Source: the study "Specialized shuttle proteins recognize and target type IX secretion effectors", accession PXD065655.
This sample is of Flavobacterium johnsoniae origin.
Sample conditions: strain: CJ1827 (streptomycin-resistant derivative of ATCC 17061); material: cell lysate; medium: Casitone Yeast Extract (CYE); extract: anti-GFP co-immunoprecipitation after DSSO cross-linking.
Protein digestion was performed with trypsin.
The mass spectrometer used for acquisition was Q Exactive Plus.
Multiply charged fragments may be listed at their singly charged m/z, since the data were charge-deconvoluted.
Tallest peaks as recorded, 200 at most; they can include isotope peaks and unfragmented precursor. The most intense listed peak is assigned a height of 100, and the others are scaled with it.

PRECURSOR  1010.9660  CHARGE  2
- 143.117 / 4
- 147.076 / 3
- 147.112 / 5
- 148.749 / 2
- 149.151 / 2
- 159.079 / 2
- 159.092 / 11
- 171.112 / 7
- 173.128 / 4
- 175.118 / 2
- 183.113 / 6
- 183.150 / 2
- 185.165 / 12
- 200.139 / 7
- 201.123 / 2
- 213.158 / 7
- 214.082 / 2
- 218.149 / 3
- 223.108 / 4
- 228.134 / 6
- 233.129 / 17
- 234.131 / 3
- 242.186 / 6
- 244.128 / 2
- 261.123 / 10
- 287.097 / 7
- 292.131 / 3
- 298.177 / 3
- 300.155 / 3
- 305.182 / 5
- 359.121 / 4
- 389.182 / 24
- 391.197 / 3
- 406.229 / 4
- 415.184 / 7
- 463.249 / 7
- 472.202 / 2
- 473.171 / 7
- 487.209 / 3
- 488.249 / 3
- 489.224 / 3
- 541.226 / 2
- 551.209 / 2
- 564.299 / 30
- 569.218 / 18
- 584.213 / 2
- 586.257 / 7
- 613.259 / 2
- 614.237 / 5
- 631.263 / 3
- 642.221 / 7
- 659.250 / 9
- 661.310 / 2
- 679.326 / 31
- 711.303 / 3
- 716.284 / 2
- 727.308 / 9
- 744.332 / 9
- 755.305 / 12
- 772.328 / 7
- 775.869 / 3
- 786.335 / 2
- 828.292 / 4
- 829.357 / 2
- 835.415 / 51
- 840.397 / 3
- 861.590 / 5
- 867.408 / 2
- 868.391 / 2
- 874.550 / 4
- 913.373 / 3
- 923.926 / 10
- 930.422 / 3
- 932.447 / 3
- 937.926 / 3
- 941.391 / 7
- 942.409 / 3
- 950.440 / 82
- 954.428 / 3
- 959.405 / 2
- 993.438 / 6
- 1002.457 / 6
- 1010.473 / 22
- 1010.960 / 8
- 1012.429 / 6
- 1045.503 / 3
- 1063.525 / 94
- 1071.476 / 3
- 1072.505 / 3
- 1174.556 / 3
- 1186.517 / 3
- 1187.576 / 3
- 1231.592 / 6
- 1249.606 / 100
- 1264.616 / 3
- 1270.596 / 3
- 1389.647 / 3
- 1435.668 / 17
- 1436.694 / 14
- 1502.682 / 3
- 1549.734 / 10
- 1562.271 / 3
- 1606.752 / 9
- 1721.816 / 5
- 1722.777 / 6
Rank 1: IGEN[Deamidated]GNWWIDGVDTGTSAK
Assignment confidence: confident
Close rivals: -
Elemental formula: C88H129N23O32 | Intensity explained: 65% | Order not fixed by the main ion series: G11-V12
Peak labels:
- 143.117: a2
- 147.112: y1
- 159.092: W immonium
- 171.112: b2
- 200.139: y2-H2O
- 201.123: y2-NH3
- 218.149: y2
- 287.097: internal N[Deamidated]GN
- 300.155: b3
- 305.182: y3
- 359.121: internal GEN[Deamidated]G
- 406.229: y4
- 415.184: b4
- 463.249: y5
- 472.202: b5
- 487.209: internal NWW
- 564.299: y6
- 569.218: b6-NH3
- 661.310: y7-H2O
- 679.326: y7
- 744.332: a7
- 755.305: b7-NH3
- 772.328: b7
- 835.415: y9
- 932.447: y10-H2O
- 941.391: b8-NH3
- 950.440: y10
- 954.428: y18++
- 1002.457: precursor-NH3++
- 1010.960: precursor++
- 1045.503: y11-H2O
- 1063.525: y11
- 1071.476: b9
- 1186.517: b10
- 1231.592: y12-H2O
- 1249.606: y12
- 1435.668: y13
- 1549.734: y14
- 1606.752: y15